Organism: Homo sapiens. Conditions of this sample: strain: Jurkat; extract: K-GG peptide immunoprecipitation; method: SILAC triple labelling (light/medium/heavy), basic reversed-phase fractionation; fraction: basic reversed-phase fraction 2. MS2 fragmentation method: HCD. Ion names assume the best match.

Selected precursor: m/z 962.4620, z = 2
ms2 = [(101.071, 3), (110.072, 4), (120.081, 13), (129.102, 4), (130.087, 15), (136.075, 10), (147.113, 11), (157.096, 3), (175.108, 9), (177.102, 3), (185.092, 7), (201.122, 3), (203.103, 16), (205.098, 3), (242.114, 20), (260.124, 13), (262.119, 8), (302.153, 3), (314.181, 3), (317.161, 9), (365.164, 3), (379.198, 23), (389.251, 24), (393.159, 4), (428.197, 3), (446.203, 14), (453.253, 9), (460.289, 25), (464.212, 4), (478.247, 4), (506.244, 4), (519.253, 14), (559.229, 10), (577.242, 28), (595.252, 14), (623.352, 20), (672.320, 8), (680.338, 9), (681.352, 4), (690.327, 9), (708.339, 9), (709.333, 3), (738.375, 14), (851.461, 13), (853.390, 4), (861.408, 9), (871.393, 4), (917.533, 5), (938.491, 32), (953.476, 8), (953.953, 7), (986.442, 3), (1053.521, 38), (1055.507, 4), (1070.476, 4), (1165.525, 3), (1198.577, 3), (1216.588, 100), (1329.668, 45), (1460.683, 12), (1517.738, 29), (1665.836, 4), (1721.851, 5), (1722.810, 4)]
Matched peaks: y3 (389.251); y4 (460.289); y5 (623.352); y6 (738.375); y7 (851.461); y8 (938.491); y9 (1053.521); y10 (1216.588); y11 (1329.668); y12 (1460.683); y13 (1517.738); y15 (1721.851); y15^2+ (861.408); b2 (203.103); b3 (260.124); b5 (464.212); b6 (595.252); b7 (708.339); b8 (871.393); b9 (986.442); y10-H2O (1198.577); b2-H2O (185.092); b3-H2O (242.114); b5-H2O (446.203); b6-H2O (577.242); b7-H2O (690.327); b8-H2O (853.390); a2 (175.108); parent-NH3^2+ (953.953); internal-GF-CO (177.102); internal-SL (201.122); internal-GF (205.098); internal-GFG (262.119); internal-GMI (302.153); internal-GFGM (393.159); F immonium (120.081); Y immonium (136.075)
Proposed peptide: TTGFGMIYDSLDYAKKN
Confidence: almost certain, 99%
PTMs: none
Molecular formula: C86H130N20O28S
Theoretical neutral mass: 1922.9084 Da
Mass error: +0.5 ppm
Backbone bonds with an ion: 13 of 16